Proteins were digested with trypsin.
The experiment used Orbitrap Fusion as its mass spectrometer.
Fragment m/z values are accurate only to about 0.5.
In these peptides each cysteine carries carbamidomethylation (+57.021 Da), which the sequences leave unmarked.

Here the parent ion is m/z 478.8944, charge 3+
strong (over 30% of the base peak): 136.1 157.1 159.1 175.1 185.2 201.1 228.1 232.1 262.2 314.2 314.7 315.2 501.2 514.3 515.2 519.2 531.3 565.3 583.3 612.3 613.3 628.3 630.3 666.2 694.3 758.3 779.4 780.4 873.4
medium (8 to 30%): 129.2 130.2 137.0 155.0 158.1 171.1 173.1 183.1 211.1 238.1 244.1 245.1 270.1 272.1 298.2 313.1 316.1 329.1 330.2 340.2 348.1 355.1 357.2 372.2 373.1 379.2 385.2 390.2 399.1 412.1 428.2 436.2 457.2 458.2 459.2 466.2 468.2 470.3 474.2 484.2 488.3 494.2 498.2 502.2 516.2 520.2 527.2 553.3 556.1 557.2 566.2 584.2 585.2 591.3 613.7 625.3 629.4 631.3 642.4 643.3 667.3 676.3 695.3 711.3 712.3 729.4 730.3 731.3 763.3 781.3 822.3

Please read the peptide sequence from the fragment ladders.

Taking the precursor at m/z 478.8944 with its charge of 3+, we get a neutral mass of 1433.661 Da.

y ladder, read from the C-terminal end, beginning with water plus a proton (19.018):
y1 175.1: +156.1 = R
y2 232.1: +57.0 = G
y3 379.2: +147.1 = perhaps F, or M(+15.99)
y4 565.3: +186.1 = W
y5 694.3: +129.0 = E
y 822.3: +128.0 = a mass that would fit K/Q, or A + G
From the last y ion to the whole peptide (MH+): 612.4 = a gap, not read here

b series, reading in from the N-terminus, initial value a proton (1.007):
b2 185.2: +184.2 = a mass that would fit A + L/I, or P + S
b3 314.2: +129.0 = E
b4 385.2: +71.0 = A
b5 498.2: +113.0 = L/I
b6 613.3: +115.1 = D

Combined: [gap 184.2]EALD[gap 128.0]EW[gap 147.1]GR. These steps give only the mass of each gap. I and L are not distinguished.

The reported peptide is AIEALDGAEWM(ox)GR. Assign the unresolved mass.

184.2 = AI (calculated 184.121)
128.0 = GA (calculated 128.059)
147.1 = M(ox) (calculated 147.035)
Peptide mass: 1433.661 Da (calculated).

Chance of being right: 0.99
Assignments:
a2 or y1-H2O	157.1
imm. W	159.1
y1	175.1
b2	185.2
y2	232.1
b3	314.2
y3	379.2
b4	385.2
b5	498.2
y4	565.3
y4 isotope	566.2
b6	613.3
y5-H2O	676.3
y5	694.3
y5 isotope	695.3
y7	822.3